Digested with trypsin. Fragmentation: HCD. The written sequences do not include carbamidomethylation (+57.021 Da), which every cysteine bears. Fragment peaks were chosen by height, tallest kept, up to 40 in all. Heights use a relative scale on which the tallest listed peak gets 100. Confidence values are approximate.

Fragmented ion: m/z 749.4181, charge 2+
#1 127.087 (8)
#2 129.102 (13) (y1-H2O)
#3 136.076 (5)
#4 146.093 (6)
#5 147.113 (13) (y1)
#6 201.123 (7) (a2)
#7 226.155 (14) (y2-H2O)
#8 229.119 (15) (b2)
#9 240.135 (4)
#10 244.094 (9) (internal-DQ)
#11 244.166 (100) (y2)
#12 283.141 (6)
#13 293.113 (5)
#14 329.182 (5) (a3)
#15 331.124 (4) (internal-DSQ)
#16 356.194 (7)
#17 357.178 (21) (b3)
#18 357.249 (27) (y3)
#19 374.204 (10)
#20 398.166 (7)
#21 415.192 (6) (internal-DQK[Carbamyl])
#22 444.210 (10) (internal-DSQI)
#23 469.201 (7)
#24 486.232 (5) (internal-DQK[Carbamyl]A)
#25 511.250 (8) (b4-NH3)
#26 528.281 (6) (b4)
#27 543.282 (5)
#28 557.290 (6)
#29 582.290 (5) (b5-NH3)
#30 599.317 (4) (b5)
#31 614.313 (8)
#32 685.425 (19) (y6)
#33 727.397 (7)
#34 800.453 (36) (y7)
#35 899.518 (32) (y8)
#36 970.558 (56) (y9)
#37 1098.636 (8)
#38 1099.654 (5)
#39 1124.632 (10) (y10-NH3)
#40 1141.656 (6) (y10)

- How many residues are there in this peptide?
  Peptide length = 13 residues.

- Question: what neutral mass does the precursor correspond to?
  Neutral mass = 2 × (m/z − 1.00728) = 1496.822 Da.

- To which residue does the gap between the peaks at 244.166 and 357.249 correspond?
  Between the peaks lies a gap of 113.083, matching leucine or isoleucine (L/I), for which the residue mass is 113.084.

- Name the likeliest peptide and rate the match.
  IDQK[Carbamyl]AVDSQILPK (prob. 98%)

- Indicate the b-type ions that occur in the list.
  b2, b3, b4 and b5.

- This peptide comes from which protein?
  Large ribosomal subunit protein eL6 (RPL6, Q02878), residues 248 to 260.

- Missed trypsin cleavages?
  No site was missed.

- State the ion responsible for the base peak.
  m/z 244.166 is assigned as y2, that is, the last 2 residues (PK), charge 1+.